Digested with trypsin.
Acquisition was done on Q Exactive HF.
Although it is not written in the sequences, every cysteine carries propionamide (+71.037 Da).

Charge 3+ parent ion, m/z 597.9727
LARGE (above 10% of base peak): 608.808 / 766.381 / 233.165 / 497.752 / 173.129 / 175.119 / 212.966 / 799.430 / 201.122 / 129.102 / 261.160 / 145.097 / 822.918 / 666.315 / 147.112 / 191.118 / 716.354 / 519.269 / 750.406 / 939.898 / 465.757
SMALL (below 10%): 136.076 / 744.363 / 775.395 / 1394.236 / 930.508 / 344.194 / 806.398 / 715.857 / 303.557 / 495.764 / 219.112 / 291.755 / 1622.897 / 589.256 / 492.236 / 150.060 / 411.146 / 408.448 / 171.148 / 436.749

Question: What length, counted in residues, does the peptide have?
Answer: The peptide is 16 residues long.

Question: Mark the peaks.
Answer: 173.129 (TV-CO internal) | 175.119 (y1) | 201.122 (TV internal) | 233.165 (a2) | 261.160 (b2) | 344.194 (b3-H2O) | 495.764 (y9^2) | 519.269 (y5) | 608.808 (y11^2) | 666.315 (y12^2) | 715.857 (y13^2) | 716.354 (y13^2 isotope) | 766.381 (y14^2) | 822.918 (y15^2)

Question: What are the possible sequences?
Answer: FITVDPERDTVAAMAR
Probability correct: 0.99